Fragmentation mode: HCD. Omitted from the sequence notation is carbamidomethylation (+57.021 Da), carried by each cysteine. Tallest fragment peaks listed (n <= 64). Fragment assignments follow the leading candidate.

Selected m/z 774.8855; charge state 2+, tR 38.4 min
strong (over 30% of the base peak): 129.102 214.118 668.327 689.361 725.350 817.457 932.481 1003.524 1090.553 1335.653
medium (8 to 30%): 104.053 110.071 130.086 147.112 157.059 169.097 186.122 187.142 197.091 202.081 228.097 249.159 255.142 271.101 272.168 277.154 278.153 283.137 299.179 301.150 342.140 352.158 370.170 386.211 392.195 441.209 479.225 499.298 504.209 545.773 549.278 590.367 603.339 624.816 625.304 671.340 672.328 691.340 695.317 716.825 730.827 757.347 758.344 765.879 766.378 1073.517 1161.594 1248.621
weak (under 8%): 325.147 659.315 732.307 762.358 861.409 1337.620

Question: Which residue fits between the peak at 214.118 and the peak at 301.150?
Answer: The distance between the peaks is 87.032, which fits the residue mass of serine (S), 87.032.

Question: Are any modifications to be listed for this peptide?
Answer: Negative.

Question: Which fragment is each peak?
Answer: 147.112 y1 | 278.153 y2 | 392.195 y3 | 479.225 y4 | 689.361 y6 | 817.457 y7 | 932.481 y8 | 1003.524 y9 | 1090.553 y10 | 545.773 y10²⁺ | 1161.594 y11 | 1248.621 y12 | 624.816 y12²⁺ | 1335.653 y13 | 668.327 y13²⁺ | 725.350 y14²⁺ | 214.118 b2 | 301.150 b3 | 732.307 b8 | 129.102 y1-H2O | 130.086 y1-NH3 | 672.328 y6-NH3 | 1073.517 y10-NH3 | 659.315 y13-H2O²⁺ | 197.091 b2-NH3 | 283.137 b3-H2O | 370.170 b4-H2O | 441.209 b5-H2O | 186.122 a2 | 765.879 p-H2O²⁺ | 766.378 p-NH3²⁺ | 202.081 int. NS | 104.053 imm(M)

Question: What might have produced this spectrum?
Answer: VNSSASADKPLSNMK (prob. 0.99)

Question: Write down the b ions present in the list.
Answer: b2, b3 and b8.

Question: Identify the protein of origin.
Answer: Poly [ADP-ribose] polymerase 1 (PARP1, P09874), residues 380 to 394.